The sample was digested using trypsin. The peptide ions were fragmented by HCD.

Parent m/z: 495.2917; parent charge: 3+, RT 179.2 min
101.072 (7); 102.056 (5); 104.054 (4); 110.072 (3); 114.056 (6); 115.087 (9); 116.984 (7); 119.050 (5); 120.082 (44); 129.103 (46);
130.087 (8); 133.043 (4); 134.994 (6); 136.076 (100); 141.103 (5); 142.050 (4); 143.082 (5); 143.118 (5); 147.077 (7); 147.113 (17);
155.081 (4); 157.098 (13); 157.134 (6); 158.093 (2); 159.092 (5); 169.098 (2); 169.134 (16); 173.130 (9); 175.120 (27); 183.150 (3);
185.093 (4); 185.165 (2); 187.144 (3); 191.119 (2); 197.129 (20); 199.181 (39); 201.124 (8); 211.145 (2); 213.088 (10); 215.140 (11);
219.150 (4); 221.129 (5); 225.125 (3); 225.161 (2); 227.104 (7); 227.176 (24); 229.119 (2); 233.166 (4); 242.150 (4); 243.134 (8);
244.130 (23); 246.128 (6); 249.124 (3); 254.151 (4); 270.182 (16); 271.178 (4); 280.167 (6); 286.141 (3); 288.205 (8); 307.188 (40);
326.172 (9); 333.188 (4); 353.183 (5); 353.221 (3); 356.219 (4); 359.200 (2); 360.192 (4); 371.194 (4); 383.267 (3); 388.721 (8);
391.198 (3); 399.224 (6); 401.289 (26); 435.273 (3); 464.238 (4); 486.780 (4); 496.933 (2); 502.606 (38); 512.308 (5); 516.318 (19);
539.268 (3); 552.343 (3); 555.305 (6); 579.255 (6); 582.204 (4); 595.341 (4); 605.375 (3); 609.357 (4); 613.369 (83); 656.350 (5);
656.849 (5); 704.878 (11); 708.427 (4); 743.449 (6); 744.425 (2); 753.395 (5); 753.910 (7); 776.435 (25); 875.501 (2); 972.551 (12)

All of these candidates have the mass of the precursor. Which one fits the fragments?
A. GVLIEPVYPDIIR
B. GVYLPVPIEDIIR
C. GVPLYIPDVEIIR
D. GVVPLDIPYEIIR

A - GVLIEPVYPDIIR. Count of matched b and y ions: 17 for A, 5 for B, 6 for C and 5 for D.

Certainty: 0.99
Annotated peaks: Y immonium = 136.076, y5 = 613.369, a2 = 129.103, y5++ = 307.188, LI-CO internal = 199.181, y1 = 175.120, y3 = 401.289, y6 = 776.435, LI internal = 227.176, PV internal = 197.129, y4 = 516.318, PV-CO internal = 169.134, b3 = 270.182, b2 = 157.098, y8 = 972.551, IE-CO internal = 215.140, PD internal = 213.088, EPV internal = 326.172, IE internal = 243.134, y6++ = 388.721, DI-CO internal = 201.124, y2 = 288.205, EP internal = 227.104, b5 = 512.308, E immonium = 102.056, PVY internal = 360.192, y8++ = 486.780, b7 = 708.427, b6 = 609.357, y2-NH3 = 271.178, PD-CO internal = 185.093, LIE internal = 356.219, b4 = 383.267, IE-H2O internal = 225.125, DI internal = 229.119, y1-NH3 = 158.093, y7 = 875.501